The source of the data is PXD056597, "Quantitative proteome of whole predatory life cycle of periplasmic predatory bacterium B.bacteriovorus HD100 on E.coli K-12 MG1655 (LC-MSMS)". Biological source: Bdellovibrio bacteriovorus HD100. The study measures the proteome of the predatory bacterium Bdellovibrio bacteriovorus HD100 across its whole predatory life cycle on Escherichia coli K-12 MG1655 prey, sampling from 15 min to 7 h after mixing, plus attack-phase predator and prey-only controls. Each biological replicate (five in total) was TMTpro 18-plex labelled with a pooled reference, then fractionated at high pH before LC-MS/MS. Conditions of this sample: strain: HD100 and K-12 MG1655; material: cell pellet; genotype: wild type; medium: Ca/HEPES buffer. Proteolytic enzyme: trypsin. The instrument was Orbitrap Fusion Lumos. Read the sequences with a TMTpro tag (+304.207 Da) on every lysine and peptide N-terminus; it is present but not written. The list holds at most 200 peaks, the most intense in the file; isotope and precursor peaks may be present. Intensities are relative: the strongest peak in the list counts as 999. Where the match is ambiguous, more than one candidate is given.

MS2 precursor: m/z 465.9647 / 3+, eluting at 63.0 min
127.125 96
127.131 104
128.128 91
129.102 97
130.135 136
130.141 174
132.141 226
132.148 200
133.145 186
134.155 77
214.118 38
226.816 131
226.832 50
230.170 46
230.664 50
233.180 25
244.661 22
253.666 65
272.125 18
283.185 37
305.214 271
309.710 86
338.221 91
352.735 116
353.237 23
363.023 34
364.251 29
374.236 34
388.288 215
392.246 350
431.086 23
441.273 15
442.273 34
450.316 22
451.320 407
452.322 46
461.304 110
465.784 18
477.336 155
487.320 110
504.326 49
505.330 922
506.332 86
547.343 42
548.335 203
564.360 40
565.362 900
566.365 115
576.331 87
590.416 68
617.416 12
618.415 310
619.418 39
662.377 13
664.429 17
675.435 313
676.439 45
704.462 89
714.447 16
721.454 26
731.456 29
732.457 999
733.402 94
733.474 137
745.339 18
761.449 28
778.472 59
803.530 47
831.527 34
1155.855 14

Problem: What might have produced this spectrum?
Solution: SLLGGVNK
Confidence: confident

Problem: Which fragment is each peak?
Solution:
127.13	reporter
127.13	reporter
128.13	reporter
130.14	reporter
130.14	reporter
132.14	reporter
132.15	reporter
133.15	reporter
134.16	reporter
214.12	int VN
283.19	y2++
305.21	intact tag
364.25	a1
392.25	b1
451.32	y1
452.32	y1 M+1
477.34	a2
487.32	b2-H2O
505.33	b2
506.33	b2 M+1
548.34	y2-NH3
565.36	y2
566.37	y2 M+1
590.42	a3
618.42	b3
619.42	b3 M+1
664.43	y3
675.44	b4
676.44	b4 M+1
704.46	a5
714.45	b5-H2O
721.45	y4
732.46	b5
761.45	y5-NH3
778.47	y5
803.53	a6
831.53	b6